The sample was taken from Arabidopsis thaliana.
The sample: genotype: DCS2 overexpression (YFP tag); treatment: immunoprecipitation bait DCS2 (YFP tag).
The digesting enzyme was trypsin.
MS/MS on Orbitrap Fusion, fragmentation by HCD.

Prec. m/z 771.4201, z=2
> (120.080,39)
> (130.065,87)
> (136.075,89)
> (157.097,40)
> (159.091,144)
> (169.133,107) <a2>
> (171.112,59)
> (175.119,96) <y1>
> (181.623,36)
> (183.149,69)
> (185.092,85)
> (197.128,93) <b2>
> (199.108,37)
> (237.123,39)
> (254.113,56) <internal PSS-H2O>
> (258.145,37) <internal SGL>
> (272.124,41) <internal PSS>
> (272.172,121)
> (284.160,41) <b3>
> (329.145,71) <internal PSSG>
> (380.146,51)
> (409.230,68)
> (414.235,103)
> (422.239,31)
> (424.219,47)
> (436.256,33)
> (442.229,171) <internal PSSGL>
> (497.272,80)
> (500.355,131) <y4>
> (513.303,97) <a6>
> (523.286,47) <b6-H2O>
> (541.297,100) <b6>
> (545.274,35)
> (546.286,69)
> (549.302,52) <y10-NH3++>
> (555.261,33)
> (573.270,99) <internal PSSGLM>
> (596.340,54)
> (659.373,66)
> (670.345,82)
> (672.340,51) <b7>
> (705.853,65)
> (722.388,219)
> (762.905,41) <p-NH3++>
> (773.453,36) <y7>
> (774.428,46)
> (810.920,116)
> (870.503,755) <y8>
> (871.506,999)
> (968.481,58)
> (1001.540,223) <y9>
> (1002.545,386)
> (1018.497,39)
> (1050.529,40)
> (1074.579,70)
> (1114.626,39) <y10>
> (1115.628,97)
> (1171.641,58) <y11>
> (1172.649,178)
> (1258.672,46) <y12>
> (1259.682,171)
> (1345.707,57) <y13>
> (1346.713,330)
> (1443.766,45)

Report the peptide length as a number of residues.
Residues: 15.

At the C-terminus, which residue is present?
It is arginine (R).

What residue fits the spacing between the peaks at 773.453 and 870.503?
Observed difference: 97.050. Matching residue: proline (P). Residue mass: 97.053.

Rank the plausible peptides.
VPSSGLMPASDVLIR, 99%

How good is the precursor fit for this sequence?
By calculation the m/z is 771.4214, which means an error of -1.7 ppm.

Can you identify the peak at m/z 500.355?
m/z 500.355 = y4; the last 4 residues (VLIR), charge 1+.

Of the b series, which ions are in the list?
b2, b3, b6 and b7.

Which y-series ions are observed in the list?
y1, y4, y7, y8, y9, y10, y11, y12 and y13.